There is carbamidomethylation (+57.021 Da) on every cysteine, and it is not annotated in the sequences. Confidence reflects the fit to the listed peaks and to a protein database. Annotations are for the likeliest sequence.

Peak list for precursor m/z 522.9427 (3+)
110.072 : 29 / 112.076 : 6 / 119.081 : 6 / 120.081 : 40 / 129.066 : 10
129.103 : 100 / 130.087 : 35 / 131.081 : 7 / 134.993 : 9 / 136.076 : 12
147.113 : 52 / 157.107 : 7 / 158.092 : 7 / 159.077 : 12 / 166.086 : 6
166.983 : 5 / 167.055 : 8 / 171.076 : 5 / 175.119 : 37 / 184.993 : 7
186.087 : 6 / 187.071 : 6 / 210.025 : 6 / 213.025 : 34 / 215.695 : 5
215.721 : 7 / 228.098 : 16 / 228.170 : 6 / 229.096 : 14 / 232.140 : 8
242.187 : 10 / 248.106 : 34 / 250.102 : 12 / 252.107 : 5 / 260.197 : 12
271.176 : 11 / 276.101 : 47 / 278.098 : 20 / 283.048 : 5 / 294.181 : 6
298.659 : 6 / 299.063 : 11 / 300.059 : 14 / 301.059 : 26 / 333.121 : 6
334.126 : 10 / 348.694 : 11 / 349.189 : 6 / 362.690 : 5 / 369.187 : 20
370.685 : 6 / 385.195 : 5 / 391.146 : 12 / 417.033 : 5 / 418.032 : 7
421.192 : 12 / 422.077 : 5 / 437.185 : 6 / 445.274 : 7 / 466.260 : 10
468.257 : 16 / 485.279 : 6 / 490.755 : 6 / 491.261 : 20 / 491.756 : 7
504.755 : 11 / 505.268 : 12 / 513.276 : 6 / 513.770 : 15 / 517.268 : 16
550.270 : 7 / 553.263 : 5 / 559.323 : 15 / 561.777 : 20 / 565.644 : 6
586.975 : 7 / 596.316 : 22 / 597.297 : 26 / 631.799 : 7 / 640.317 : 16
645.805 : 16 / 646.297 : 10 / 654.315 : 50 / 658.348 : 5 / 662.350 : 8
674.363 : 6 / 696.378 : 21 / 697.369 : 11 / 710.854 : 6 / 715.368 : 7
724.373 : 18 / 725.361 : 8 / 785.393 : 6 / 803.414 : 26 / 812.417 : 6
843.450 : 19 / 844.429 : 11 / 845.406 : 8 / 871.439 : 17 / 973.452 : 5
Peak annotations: 147.113 is y1+; 260.197 is y2+; 445.274 is y4+; 559.323 is y5+; 696.378 is y6+; 348.694 is y6++; 843.450 is y7+; 369.187 is b3+; 468.257 is b4+; 596.316 is b5+; 298.659 is b5++; 724.373 is b6+; 362.690 is b6++; 871.439 is b7+; 504.755 is b8++; 561.777 is b9++; 597.297 is b10++; 654.315 is b11++; 710.854 is b12++; 129.103 is y1-H2O+; 130.087 is y1-NH3+; 242.187 is y2-H2O+; 553.263 is b9-NH3++; 645.805 is b11-NH3++; 517.268 is prec-NH3+++; 110.072 is imm. H; 120.081 is imm. F
Candidate: RPDVQQFHNANIK
ID confidence: 99%
Modified residues: none; Theoretical neutral mass: 1565.8063 Da; Explained intensity: 44%; Precursor neutral mass: 1565.806 Da; Residues whose order the peaks leave open: R1-D3

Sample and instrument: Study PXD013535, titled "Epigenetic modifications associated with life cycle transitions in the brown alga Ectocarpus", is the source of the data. Taxon: Ectocarpus siliculosus. Recorded for this sample: strain: Ec32; material: histones from isolated nuclei; extract: acid-extracted histones, SDS-PAGE gel band, protease digest. For digestion, trypsin was used. Mass spectrometer Q Exactive HF-X, fragmentation HCD.